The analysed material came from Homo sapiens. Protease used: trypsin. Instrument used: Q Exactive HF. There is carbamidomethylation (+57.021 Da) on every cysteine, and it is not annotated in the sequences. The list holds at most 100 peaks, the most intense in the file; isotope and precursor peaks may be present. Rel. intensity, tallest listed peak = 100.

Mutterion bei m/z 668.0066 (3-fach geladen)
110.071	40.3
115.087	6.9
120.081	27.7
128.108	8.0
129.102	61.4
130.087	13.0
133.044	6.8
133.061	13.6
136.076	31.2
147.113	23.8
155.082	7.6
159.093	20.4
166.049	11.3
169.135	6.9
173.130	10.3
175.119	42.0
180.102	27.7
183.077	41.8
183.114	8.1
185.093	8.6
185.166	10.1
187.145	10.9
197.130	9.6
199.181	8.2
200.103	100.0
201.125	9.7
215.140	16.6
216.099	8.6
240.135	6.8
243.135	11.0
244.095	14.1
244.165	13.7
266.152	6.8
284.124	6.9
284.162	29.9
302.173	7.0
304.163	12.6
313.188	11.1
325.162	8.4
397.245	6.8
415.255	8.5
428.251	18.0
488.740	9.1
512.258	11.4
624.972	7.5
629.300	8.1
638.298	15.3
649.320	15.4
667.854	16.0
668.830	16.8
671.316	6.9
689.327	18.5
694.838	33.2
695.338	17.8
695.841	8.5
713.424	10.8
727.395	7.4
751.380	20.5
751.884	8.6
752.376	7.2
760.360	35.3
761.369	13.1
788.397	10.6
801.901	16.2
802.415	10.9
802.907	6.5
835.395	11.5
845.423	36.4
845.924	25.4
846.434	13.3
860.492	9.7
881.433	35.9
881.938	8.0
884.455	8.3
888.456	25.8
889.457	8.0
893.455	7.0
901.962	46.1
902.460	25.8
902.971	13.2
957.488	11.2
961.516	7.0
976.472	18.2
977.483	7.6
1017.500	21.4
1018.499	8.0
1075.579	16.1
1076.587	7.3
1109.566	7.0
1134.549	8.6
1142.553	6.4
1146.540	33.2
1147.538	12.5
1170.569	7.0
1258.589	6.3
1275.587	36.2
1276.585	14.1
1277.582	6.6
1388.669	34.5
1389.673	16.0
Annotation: y1 at 175.12; y2 at 304.16; y5 at 689.33; y6 at 760.36; y7 at 888.46; y8 at 1017.50; y9 at 1146.54; y10 at 1275.59; y10^2 at 638.30; y11 at 1388.67; y11^2 at 694.84; y12^2 at 751.38; y13^2 at 801.90; y14^2 at 845.42; y15^2 at 901.96; b2 at 200.10; b3 at 313.19; y5-18 at 671.32; y15-17^2 at 893.46; y16-17^2 at 957.49; b2-17 at 183.08; internal LS-28 at 173.13; internal LS-18 at 183.11; internal TI-28 at 187.15; internal TI-18 at 197.13; internal LS at 201.13; internal TI at 215.14; internal LE at 243.14; internal LST-18 at 284.16; internal LST at 302.17; internal LSTI at 415.26; y11^2 13C at 695.34; y11^2 13C2 at 695.84; y12^2 13C at 751.88; y6 13C at 761.37; y14^2 13C at 845.92; y7 13C at 889.46; y15^2 13C at 902.46; y8 13C at 1018.50; y9 13C at 1147.54; y10 13C at 1276.59; y10 13C2 at 1277.58; y11 13C at 1389.67
Candidate: AQLSTILEEEKAQQEER (secure)
Calculated mass: 2001.0015 Da | Precursor mass error: -1.7 ppm | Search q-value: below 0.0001 | Observed mass: 2000.998 Da